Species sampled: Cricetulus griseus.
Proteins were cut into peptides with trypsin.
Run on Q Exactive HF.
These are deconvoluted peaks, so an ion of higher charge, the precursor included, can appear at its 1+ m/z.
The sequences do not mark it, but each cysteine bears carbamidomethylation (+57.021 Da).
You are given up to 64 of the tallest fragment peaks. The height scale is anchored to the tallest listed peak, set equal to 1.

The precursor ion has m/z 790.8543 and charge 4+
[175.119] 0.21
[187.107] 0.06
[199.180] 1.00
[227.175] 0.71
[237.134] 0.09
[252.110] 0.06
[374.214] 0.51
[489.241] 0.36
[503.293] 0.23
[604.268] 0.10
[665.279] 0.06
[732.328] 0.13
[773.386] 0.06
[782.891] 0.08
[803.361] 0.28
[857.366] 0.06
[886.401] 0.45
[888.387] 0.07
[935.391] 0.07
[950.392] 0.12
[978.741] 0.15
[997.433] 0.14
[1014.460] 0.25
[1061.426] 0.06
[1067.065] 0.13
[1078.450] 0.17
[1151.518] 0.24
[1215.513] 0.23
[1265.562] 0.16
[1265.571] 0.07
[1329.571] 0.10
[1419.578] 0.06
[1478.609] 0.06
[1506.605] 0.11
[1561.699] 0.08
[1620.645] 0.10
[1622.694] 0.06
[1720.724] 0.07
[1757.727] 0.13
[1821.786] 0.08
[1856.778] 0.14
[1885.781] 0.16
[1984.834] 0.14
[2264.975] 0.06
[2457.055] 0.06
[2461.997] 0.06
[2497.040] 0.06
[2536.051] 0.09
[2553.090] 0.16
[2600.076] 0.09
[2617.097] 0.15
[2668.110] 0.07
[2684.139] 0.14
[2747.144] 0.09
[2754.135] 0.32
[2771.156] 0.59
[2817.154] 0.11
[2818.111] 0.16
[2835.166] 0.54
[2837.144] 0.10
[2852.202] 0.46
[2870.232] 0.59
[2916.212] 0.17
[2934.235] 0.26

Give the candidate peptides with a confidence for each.
1. LLVSMCQGNRDENQSVNHQM[+15.9949]AQDDAQR: 0.99

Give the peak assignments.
[(175.12, "y1+"), (374.21, "y3+"), (489.24, "y4+"), (604.27, "y5+"), (732.33, "y6+"), (803.36, "y7+"), (950.39, "y8+"), (1078.45, "y9+"), (1215.51, "y10+"), (1329.57, "y11+"), (665.28, "y11++"), (2457.06, "y21+"), (2617.10, "y22+"), (2835.17, "y24+"), (2934.24, "y25+"), (978.74, "y25+++"), (227.18, "b2+"), (886.40, "y8-CH4SO+"), (1014.46, "y9-CH4SO+"), (1061.43, "y9-NH3+"), (1151.52, "y10-CH4SO+"), (1265.56, "y11-CH4SO+"), (935.39, "y16-NH3++"), (1984.83, "y17-NH3+"), (2553.09, "y22-CH4SO+"), (2600.08, "y22-NH3+"), (2684.14, "y23-CH4SO+"), (2771.16, "y24-CH4SO+"), (2817.15, "y24-H2O+"), (2818.11, "y24-NH3+"), (2870.23, "y25-CH4SO+"), (2916.21, "y25-H2O+"), (199.18, "a2+"), (187.11, "int VS"), (252.11, "int NH")]